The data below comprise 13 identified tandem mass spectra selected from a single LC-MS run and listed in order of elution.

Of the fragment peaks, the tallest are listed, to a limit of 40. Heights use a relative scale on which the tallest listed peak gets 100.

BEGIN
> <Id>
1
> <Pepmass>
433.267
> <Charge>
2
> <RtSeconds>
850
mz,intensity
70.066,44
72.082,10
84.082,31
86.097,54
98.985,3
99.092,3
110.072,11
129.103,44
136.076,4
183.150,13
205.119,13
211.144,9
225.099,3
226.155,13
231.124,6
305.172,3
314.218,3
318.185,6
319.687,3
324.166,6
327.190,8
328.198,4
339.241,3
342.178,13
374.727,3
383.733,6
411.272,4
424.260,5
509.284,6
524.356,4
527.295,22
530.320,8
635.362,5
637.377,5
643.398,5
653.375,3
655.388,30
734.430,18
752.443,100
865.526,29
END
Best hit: LPKGKHSV (prob. 99%)
Source protein: Poly [ADP-ribose] polymerase 1 (PARP1, P09874); Location: 941-948; Taxon: Homo sapiens
Peak annotations: 70.066 is immonium P, 72.082 is immonium V, 84.082 is immonium K-17, 86.097 is immonium L/I, 110.072 is immonium H, 183.150 is a2, 205.119 is y2, 211.144 is b2, 225.099 is internal HS, 226.155 is internal PK, 314.218 is internal KGK, 319.687 is y6-17^2, 324.166 is y3-18, 328.198 is y6^2, 339.241 is b3, 342.178 is y3, 374.727 is b7^2, 411.272 is internal PKGK, 424.260 is prec-18^2, 509.284 is y5-18, 524.356 is b5, 527.295 is y5, 635.362 is internal PKGKHS, 637.377 is y6-18, 655.388 is y6, 734.430 is y7-18, 752.443 is y7, 865.526 is prec

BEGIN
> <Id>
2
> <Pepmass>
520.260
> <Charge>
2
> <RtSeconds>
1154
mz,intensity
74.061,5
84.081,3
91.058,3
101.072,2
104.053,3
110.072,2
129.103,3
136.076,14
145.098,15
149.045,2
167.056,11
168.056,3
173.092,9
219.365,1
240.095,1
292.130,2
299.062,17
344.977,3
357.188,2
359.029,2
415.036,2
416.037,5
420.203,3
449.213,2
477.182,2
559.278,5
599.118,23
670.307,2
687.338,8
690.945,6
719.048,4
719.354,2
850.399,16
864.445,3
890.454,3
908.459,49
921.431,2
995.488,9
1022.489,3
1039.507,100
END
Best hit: TAYQRNRM (prob. 90%)
Source protein: Eukaryotic translation initiation factor 3 subunit D (EIF3D, O15371); Location: 91-98; Taxon: Homo sapiens
Peak annotations: 74.061 is a1, 101.072 is immonium Q, 104.053 is immonium M, 136.076 is immonium Y, 145.098 is a2, 173.092 is b2, 420.203 is y3, 559.278 is y4-17, 687.338 is y5-17, 850.399 is y6-17, 890.454 is b7, 921.431 is y7-17, 1039.507 is prec

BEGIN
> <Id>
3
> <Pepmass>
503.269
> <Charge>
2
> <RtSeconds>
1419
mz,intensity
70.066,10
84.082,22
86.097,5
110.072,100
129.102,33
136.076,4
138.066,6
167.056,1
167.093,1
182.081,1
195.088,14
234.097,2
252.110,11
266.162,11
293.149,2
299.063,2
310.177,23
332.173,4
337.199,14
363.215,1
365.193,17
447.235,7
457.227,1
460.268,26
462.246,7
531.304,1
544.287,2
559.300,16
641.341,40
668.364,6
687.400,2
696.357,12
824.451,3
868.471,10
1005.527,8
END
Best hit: HGGIPPHKY (prob. 99%)
Source protein: Ubiquitin carboxyl-terminal hydrolase 20 (USP20, Q9Y2K6); Location: 738-746; Taxon: Homo sapiens
Peak annotations: 70.066 is immonium P, 84.082 is immonium K-17, 86.097 is immonium L/I, 110.072 is immonium H, 136.076 is immonium Y, 167.093 is a2, 182.081 is y1, 195.088 is b2, 234.097 is b3-18, 252.110 is b3, 266.162 is internal HK, 293.149 is y2-17, 310.177 is y2, 332.173 is internal PPH, 337.199 is a4, 363.215 is internal PHK, 365.193 is b4, 447.235 is y3, 460.268 is internal PPHK, 462.246 is b5, 531.304 is a6, 544.287 is y4, 559.300 is b6, 641.341 is y5, 668.364 is a7, 696.357 is b7, 824.451 is b8, 868.471 is y8, 1005.527 is prec

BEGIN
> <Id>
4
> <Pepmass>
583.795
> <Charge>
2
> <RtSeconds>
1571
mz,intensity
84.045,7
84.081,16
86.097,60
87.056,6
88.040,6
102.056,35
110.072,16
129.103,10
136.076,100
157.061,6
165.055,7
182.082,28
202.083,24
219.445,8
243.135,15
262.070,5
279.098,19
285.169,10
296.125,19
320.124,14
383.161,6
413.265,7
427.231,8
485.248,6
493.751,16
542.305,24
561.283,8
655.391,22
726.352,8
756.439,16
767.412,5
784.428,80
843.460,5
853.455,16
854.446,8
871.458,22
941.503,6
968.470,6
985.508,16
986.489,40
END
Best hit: RQKELESNY (prob. 99%)
Source protein: Protein OS-9 (OS9, Q13438); Location: 639-647; Taxon: Homo sapiens
Peak annotations: 84.045 is immonium E-18, 84.081 is immonium K-17, 86.097 is immonium L/I, 87.056 is immonium N, 102.056 is immonium E, 136.076 is immonium Y, 182.082 is y1, 202.083 is internal SN, 243.135 is internal EL, 279.098 is y2-17, 285.169 is b2, 296.125 is y2, 383.161 is y3, 413.265 is b3, 427.231 is b7-18^2, 542.305 is b4, 655.391 is b5, 756.439 is a6, 767.412 is b6-17, 784.428 is b6, 853.455 is b7-18, 854.446 is b7-17, 871.458 is b7, 968.470 is b8-17, 985.508 is b8

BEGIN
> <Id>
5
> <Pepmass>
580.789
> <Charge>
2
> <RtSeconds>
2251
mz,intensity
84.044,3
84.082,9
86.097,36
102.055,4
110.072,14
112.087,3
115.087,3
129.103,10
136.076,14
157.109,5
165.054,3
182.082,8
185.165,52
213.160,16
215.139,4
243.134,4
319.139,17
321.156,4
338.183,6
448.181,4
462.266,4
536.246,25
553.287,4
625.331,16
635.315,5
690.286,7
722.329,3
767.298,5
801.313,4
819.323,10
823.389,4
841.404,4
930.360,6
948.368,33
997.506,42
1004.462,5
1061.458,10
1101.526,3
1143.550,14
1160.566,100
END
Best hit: RYTDVSTRY (prob. 99%)
Source protein: Thioredoxin-related transmembrane protein 2 (TMX2, Q9Y320); Location: 198-206; Taxon: Homo sapiens
Peak annotations: 112.087 is immonium R-17, 136.076 is immonium Y, 182.082 is y1, 321.156 is y2-17, 338.183 is y2, 536.246 is b4, 625.331 is y5, 635.315 is b5, 823.389 is b7, 841.404 is y7, 1004.462 is y8, 1160.566 is prec
Further peaks fit a co-eluting peptide: VLEENQEHY (2+), giving 213.160 is b2, 319.139 is y2, 448.181 is y3, 690.286 is y5, 819.323 is y6, 948.368 is y7, 1061.458 is y8

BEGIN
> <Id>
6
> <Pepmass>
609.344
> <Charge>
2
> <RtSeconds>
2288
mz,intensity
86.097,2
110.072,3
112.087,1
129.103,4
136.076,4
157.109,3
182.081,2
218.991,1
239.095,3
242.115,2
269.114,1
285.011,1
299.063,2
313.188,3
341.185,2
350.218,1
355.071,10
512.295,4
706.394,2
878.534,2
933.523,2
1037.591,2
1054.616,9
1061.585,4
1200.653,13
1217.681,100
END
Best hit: RQVQPLRSAY (prob. 90%)
Source protein: Coiled-coil domain-containing protein 127 (CCDC127, Q96BQ5); Location: 132-141; Taxon: Homo sapiens
Peak annotations: 86.097 is immonium L/I, 112.087 is immonium R-17, 136.076 is immonium Y, 182.081 is y1, 512.295 is b4, 706.394 is y6, 878.534 is b7, 933.523 is y8, 1061.585 is y9, 1217.681 is prec

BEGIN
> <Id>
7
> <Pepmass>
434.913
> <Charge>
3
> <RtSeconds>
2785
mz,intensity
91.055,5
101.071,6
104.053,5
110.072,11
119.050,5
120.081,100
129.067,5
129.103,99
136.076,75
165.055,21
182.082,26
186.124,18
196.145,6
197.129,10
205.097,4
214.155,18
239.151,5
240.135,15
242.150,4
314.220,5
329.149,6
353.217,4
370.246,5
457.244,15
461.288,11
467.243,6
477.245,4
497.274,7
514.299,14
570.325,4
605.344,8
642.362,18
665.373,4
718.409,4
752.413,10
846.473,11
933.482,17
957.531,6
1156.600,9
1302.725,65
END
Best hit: KQISGFGKKFY (prob. 99%)
Source protein: Membrane cofactor protein (CD46, P15529); Location: 237-247; Taxon: Homo sapiens
Peak annotations: 101.071 is immonium Q, 120.081 is immonium F, 136.076 is immonium Y, 182.082 is y1, 186.124 is internal GK, 205.097 is internal GF, 214.155 is internal QI-28, 239.151 is b2-18, 240.135 is b2-17, 242.150 is internal QI, 314.220 is internal GKK, 329.149 is y2, 353.217 is b3-17, 370.246 is b3, 457.244 is y3, 461.288 is internal FGKK, 467.243 is y8^2, 497.274 is b5-17, 514.299 is b5, 642.362 is y5, 846.473 is b8, 933.482 is y8, 1156.600 is y10-18, 1302.725 is prec

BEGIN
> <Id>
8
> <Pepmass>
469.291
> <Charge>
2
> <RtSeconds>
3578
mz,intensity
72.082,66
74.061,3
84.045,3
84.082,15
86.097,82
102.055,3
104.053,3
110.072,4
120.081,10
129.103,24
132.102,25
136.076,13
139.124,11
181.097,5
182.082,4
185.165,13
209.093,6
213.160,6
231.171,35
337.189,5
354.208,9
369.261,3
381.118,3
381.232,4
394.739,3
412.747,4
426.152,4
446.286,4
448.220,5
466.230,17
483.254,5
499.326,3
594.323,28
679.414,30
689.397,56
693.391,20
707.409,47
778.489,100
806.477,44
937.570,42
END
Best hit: [Gln->pyro-Glu]-QPKEKIVI (prob. 99%)
Source protein: Abnormal spindle-like microcephaly-associated protein (ASPM, Q8IZT6); Location: 99-106; Taxon: Homo sapiens
Peak annotations: 72.082 is immonium V, 84.045 is a1, 84.082 is immonium K-17, 86.097 is immonium L/I, 102.055 is immonium E, 132.102 is y1, 181.097 is a2, 209.093 is b2, 213.160 is y2-18, 231.171 is y2, 337.189 is b3, 354.208 is b6^2, 394.739 is b7-18^2, 448.220 is b4-18, 466.230 is b4, 499.326 is internal KEKI, 594.323 is b5, 679.414 is a6, 689.397 is b6-18, 707.409 is b6, 806.477 is b7, 937.570 is prec

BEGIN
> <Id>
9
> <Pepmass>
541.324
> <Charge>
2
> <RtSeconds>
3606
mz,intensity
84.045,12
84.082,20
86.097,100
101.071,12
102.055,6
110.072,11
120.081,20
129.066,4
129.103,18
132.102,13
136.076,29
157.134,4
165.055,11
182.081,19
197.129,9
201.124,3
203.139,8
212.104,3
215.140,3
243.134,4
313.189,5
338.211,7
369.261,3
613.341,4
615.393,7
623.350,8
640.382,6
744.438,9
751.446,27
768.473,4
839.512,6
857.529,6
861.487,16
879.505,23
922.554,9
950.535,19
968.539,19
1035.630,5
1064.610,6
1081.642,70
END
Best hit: [Gln->pyro-Glu]-QLLERKQAI (prob. 99%)
Source protein: Large ribosomal subunit protein mL38 (MRPL38, Q96DV4); Location: 102-110; Taxon: Homo sapiens
Peak annotations: 84.045 is a1, 84.082 is immonium K-17, 86.097 is immonium L/I, 101.071 is immonium Q, 102.055 is immonium E, 132.102 is y1, 197.129 is a2, 203.139 is y2, 215.140 is internal LE-28, 243.134 is internal LE, 313.189 is y3-18, 338.211 is b3, 615.393 is y5, 623.350 is b5, 744.438 is y6, 751.446 is b6, 839.512 is y7-18, 857.529 is y7, 861.487 is b7-18, 879.505 is b7, 950.535 is b8, 1081.642 is prec

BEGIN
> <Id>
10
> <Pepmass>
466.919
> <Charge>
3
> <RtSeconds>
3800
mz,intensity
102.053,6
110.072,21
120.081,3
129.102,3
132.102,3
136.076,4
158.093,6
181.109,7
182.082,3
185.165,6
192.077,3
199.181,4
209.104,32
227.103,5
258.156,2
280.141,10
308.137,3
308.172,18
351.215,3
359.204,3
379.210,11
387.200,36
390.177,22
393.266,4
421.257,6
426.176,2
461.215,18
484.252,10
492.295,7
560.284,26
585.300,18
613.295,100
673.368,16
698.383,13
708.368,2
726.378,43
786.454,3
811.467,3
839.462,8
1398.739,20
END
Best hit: RTEPELLVAHAY (prob. 99%)
Source protein: Heme oxygenase 1 (HMOX1, P09601); Location: 123-134; Taxon: Homo sapiens
Peak annotations: 110.072 is immonium H, 136.076 is immonium Y, 181.109 is internal AH-28, 182.082 is y1, 209.104 is internal AH, 227.103 is internal EP, 258.156 is b2, 280.141 is internal AHA, 308.172 is internal VAH, 359.204 is a3, 379.210 is internal VAHA, 387.200 is b3, 390.177 is y3, 421.257 is internal LVAH, 461.215 is y4, 484.252 is b4, 560.284 is y5, 585.300 is a5, 613.295 is b5, 673.368 is y6, 698.383 is a6, 708.368 is b6-18, 726.378 is b6, 786.454 is y7, 811.467 is a7, 839.462 is b7, 1398.739 is prec

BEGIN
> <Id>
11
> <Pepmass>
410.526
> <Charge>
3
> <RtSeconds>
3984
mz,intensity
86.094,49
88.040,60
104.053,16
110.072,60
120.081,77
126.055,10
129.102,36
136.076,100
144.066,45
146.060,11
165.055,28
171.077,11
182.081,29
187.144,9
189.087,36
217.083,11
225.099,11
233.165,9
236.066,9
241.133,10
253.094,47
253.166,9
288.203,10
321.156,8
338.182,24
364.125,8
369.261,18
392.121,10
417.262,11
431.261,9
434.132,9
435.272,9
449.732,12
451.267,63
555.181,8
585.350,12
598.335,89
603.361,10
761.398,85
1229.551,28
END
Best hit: DTDHYFLRY (prob. 99%)
Source protein: GPI-anchor transamidase component PIGT (PIGT, Q969N2); Location: 165-173; Taxon: Homo sapiens
Peak annotations: 88.040 is a1, 110.072 is immonium H, 120.081 is immonium F, 136.076 is immonium Y, 182.081 is y1, 189.087 is a2, 217.083 is b2, 225.099 is internal DH-28, 253.094 is internal DH, 321.156 is y2-17, 338.182 is y2, 417.262 is internal FLR, 449.732 is y6^2, 451.267 is y3, 598.335 is y4, 761.398 is y5

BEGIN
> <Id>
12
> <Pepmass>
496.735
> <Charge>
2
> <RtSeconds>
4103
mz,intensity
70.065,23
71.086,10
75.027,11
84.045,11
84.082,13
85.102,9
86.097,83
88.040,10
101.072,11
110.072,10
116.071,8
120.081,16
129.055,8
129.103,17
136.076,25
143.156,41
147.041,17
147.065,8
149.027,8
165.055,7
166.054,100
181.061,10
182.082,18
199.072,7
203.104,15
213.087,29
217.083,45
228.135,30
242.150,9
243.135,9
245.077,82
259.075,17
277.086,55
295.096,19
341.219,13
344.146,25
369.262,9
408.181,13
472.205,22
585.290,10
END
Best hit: DEVQILEM[Oxidation] (prob. 99%)
Source protein: Guanine nucleotide-binding protein subunit beta-like protein 1 (GNB1L, Q9BYB4); Location: 138-145; Taxon: Homo sapiens
Peak annotations: 84.045 is immonium E-18, 86.097 is immonium L/I, 88.040 is a1, 101.072 is immonium Q, 166.054 is y1, 217.083 is a2, 228.135 is internal VQ, 242.150 is internal QI, 243.135 is internal LE, 245.077 is b2, 277.086 is y2-18, 295.096 is y2, 341.219 is internal VQI, 344.146 is b3, 408.181 is y3, 472.205 is b4, 585.290 is b5

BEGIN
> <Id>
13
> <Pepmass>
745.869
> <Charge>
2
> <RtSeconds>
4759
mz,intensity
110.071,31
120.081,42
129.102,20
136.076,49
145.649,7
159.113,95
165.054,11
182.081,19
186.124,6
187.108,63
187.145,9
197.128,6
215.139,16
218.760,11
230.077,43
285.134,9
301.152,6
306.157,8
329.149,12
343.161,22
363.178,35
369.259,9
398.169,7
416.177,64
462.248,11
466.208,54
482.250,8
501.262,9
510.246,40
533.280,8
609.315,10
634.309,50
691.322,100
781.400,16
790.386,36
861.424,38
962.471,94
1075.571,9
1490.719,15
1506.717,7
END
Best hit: SVNDITAVGPAHFY (prob. 99%)
Source protein: Serum paraoxonase/arylesterase 2 (PON2, Q15165); Location: 165-178; Taxon: Homo sapiens
Peak annotations: 110.071 is immonium H, 120.081 is immonium F, 136.076 is immonium Y, 159.113 is a2, 182.081 is y1, 187.108 is b2, 187.145 is internal IT-28, 197.128 is internal IT-18, 215.139 is internal IT, 230.077 is internal ND, 285.134 is internal HF, 301.152 is b3, 306.157 is internal PAH, 329.149 is y2, 343.161 is internal NDI, 363.178 is internal GPAH, 398.169 is b4-18, 416.177 is b4, 466.208 is y3, 691.322 is y6, 790.386 is y7, 861.424 is y8, 962.471 is y9, 1490.719 is prec

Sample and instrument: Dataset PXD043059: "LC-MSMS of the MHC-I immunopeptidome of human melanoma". The sample comes from Homo sapiens. Sample details: extract: MHC class I immunoprecipitated peptides. The samples were not digested with a protease. Instrument: orbitrap.